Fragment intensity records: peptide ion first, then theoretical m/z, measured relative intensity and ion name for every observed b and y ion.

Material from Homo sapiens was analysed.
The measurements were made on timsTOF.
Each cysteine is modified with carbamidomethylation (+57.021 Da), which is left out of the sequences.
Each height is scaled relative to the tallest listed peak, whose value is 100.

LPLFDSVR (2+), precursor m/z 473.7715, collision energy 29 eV
175.119 6 y1
211.144 6 b2
324.228 11 b3
623.315 100 y5
736.399 52 y6
833.452 32 y7

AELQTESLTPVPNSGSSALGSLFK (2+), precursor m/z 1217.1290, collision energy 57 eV
494.297 76 y4
543.277 38 b5
551.319 40 y5
664.403 82 y6
672.320 63 b6
735.440 47 y7
759.352 87 b7
872.436 67 b8
966.525 64 y10
973.484 100 b9
1053.557 87 y11
1169.605 65 b11
1264.653 92 y13
1266.658 28 b12
1460.774 71 y15
1561.822 33 y16

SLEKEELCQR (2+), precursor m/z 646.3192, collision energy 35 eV
463.208 80 y3
576.292 48 y4
587.304 45 b5
705.335 89 y5
716.346 41 b6
834.377 100 y6
962.472 46 y7
1091.515 10 y8

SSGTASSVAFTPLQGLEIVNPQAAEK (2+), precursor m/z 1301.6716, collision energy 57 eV
333.140 39 b4
347.193 72 y3
404.178 56 b5
491.210 29 b6
546.288 34 y5
578.242 13 b7
643.341 100 y6
677.310 59 b8
748.347 69 b9
757.384 75 y7
856.452 50 y8
895.416 39 b10
969.536 15 y9
996.463 66 b11
1093.516 20 b12
1098.579 38 y10
1206.600 14 b13
1268.684 27 y12
1334.659 25 b14
1606.880 89 y15

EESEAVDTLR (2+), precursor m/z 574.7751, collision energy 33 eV
288.203 100 y2
504.278 88 y4
603.346 99 y5
760.300 65 b7
803.426 59 y7

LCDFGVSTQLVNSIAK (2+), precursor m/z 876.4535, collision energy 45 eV
274.122 89 b2
389.149 86 b3
532.309 100 y5
593.239 70 b5
631.377 64 y6
692.307 55 b6
744.461 76 y7
973.568 67 y9
1060.600 30 y10
1159.668 30 y11
1216.690 95 y12

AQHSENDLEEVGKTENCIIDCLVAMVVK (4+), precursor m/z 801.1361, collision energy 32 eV
246.181 29 y2
345.250 38 y3
476.290 12 y4
517.772 33 y9^2+
547.327 12 y5
574.314 100 y10^2+
577.241 49 b10^2+
626.776 56 b11^2+
646.396 17 y6
655.286 50 b12^2+
667.279 19 b6
710.872 30 y12^2+
759.480 40 y7
782.306 40 b7
834.379 37 b15^2+
891.400 38 b16^2+
895.390 31 b8
919.510 32 y8
971.416 17 b17^2+
975.496 51 y17^2+
1024.433 17 b9
1027.958 71 b18^2+
1034.537 39 y9
1084.500 12 b19^2+
1142.013 27 b20^2+
1147.621 22 y10
1252.544 17 b11

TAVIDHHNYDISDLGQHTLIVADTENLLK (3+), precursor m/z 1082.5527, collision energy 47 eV
272.160 51 b3
373.281 67 y3
385.245 52 b4
487.324 78 y4
500.271 100 b5
583.765 74 b10^2+
616.366 63 y5
637.330 86 b6
640.307 82 b11^2+
717.414 49 y6
733.914 72 y13^2+
741.336 74 b13^2+
774.389 69 b7
797.878 100 b14^2+
826.454 78 y15^2+
832.441 41 y7
882.996 68 y16^2+
888.432 24 b8
903.478 80 y8
958.948 99 b17^2+
984.026 59 y18^2+
1002.547 9 y9
1009.472 68 b18^2+
1051.496 35 b9
1066.014 37 b19^2+
1098.081 55 y20^2+
1115.631 55 y10
1122.556 53 b20^2+
1166.522 22 b10
1172.090 68 b21^2+
1228.715 53 y11
1236.635 43 y22^2+
1265.122 57 b23^2+
1279.607 57 b11
1305.164 95 y23^2+
1373.693 57 y24^2+
1380.167 46 b25^2+
1431.207 54 y25^2+
1437.189 66 b26^2+
1481.666 82 b13
1537.283 9 y27^2+

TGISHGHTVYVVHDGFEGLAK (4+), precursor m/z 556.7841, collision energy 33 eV
345.670 52 b7^2+
388.255 11 y4
396.193 40 b8^2+
487.241 100 y9^2+
496.251 40 b5
517.298 41 y5
527.259 24 b10^2+
536.775 50 y10^2+
553.273 12 b6
576.793 31 b11^2+
586.309 56 y11^2+
667.841 53 y12^2+
690.332 19 b7
721.388 86 y7
752.371 28 b14^2+
791.379 13 b8
836.415 28 y8
836.428 57 y15^2+
864.939 45 y16^2+
890.448 24 b9
973.474 11 y9
1033.526 16 y19^2+
1251.648 23 b12
1433.742 24 y13

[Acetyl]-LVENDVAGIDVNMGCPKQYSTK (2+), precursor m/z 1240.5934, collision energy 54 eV
498.256 100 y4
626.314 82 y5
783.388 95 b7
1167.589 67 b11
1199.555 96 y10

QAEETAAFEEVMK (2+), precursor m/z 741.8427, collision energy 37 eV
278.153 49 y2
377.222 75 y3
458.188 42 b4
506.264 47 y4
630.273 51 b6
635.307 50 y5
701.310 78 b7
782.375 52 y6
853.412 72 y7
924.450 39 y8
977.421 43 b9
1025.497 100 y9
1154.540 31 y10
1283.582 8 y11